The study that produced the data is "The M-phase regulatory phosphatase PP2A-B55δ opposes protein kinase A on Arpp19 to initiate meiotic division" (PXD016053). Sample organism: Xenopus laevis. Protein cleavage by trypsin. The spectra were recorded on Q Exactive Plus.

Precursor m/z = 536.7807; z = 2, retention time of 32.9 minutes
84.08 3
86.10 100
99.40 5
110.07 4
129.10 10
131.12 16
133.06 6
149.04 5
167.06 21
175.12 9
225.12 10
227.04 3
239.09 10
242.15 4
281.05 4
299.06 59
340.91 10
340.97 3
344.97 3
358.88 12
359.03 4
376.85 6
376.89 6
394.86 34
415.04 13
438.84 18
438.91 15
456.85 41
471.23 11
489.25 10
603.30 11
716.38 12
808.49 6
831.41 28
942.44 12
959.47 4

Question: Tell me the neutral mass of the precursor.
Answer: In daltons, 1071.547, from (m/z − 1.00728) × 2.

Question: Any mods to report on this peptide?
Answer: No.

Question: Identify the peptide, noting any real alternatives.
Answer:
* IQDLNWQR - very strong

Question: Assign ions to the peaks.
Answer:
immonium L/I	86.10
y1	175.12
b2-NH3	225.12
b2	242.15
y7-H2O^2+	471.23
y3	489.25
y4	603.30
y5	716.38
y6	831.41
y7-NH3	942.44
y7	959.47

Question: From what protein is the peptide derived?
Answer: Pre-mRNA-splicing factor SPF27 (bcas2.L, Q5HZR0), residues 160 to 167.

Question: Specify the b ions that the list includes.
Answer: b2.

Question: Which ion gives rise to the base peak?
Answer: The signal at m/z 86.10 corresponds to immonium L/I, namely the immonium ion of leucine or isoleucine.

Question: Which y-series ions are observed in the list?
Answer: y1, y3, y4, y5, y6 and y7.